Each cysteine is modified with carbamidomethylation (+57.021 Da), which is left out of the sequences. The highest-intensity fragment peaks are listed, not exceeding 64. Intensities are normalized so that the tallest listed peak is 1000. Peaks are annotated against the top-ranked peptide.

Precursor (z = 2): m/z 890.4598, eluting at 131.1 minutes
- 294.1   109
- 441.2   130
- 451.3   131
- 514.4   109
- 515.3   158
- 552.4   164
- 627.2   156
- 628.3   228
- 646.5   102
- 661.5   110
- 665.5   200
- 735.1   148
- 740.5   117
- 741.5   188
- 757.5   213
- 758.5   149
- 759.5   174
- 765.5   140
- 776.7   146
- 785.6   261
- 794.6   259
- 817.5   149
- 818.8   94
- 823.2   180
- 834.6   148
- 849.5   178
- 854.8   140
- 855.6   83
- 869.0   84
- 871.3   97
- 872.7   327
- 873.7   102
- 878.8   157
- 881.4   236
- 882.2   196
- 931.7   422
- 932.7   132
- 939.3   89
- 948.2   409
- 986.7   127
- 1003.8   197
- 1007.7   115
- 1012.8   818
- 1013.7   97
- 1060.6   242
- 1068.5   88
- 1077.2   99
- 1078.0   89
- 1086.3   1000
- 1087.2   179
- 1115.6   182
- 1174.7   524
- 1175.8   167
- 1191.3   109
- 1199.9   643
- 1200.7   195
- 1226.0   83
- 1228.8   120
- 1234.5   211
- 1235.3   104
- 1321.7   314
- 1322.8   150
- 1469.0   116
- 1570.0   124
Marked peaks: {"y9": 1174.7, "y7": 931.7, "y10": 1321.7, "y12(2+)": 785.6, "y6": 794.6, "y8": 1060.6, "p-H2O(2+)": 881.4, "y5": 665.5, "b9": 1115.6, "b7": 849.5, "y9 isotope": 1175.8, "y4": 552.4, "y10 isotope": 1322.8, "y11(2+)": 735.1, "y7 isotope": 932.7, "y3": 451.3, "b8": 986.7, "y12": 1570.0, "b10": 1228.8, "y11": 1469.0, "y10(2+)": 661.5}
ID: [Delta:H(2)C(2)]-ALTFFNEHELTYLR - 80%

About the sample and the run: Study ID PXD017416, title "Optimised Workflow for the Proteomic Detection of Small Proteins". Sample from Bacillus subtilis subsp. subtilis str. 168. Sample conditions: strain: 168 trp+; material: cells; extract: trypsin digest; method: LTQ Orbitrap Elite, CID. enzyme=trypsin. The fragments were produced by CID. Fragment masses are of low resolution, good to about 0.5 m/z.